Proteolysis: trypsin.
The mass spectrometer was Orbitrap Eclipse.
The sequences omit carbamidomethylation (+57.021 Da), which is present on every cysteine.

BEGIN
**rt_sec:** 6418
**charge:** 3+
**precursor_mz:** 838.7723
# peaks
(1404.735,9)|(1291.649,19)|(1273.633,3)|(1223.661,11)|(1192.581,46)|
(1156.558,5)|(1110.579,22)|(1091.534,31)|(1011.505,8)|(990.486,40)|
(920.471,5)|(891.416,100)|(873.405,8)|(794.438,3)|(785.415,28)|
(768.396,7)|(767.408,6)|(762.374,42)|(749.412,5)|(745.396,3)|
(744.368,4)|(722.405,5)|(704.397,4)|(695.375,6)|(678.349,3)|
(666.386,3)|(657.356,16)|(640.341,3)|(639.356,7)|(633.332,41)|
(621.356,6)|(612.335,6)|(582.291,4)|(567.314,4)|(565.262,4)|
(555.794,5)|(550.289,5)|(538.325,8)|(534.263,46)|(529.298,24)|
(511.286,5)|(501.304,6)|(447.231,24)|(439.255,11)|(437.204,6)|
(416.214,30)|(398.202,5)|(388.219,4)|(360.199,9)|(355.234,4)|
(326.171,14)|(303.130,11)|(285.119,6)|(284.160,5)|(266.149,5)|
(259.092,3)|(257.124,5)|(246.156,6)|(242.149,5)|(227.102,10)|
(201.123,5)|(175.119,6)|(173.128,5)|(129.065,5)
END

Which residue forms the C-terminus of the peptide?
R, that is, arginine.

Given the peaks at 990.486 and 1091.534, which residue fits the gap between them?
The separation is 101.048, consistent with threonine (T) at residue mass 101.048.

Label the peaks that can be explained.
175.119 is y1+ +R; 246.156 is y2+ +A; 360.199 is y3+ +N; 447.231 is y4+ +S; 534.263 is y5+ +S; 633.332 is y6+ +V; 762.374 is y7+ +E; 891.416 is y8+ +E; 990.486 is y9+ +V; 1091.534 is y10+ +T; 1192.581 is y11+ +T; 1291.649 is y12+ +V; 1404.735 is y13+ +I; 303.130 is b3+ +SSQ; 416.214 is b4+ +L; 529.298 is b5+ +L; 657.356 is b6+ +Q; 785.415 is b7+ +Q; 1011.505 is b9+ +PE; 1110.579 is b10+ +V; 1223.661 is b11+ +I; 744.368 is y7-H2O+; 873.405 is y8-H2O+; 437.204 is y8-H2O++; 1273.633 is y12-H2O+; 920.471 is y17-H2O++; 285.119 is b3-H2O+; 398.202 is b4-H2O+; 511.286 is b5-H2O+; 767.408 is b7-H2O+; 388.219 is a4+; 501.304 is a5+; 173.128 is internal VT-CO; 201.123 is internal VT; 227.102 is internal PE; 242.149 is internal QL; 257.124 is internal QQ; 259.092 is internal EE; 326.171 is internal PEV; 355.234 is internal QLL; 439.255 is internal PEVI; 538.325 is internal PEVIV

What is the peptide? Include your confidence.
SSQLLQQPEVIVTTVEEVSSNAR
Certainty: near certain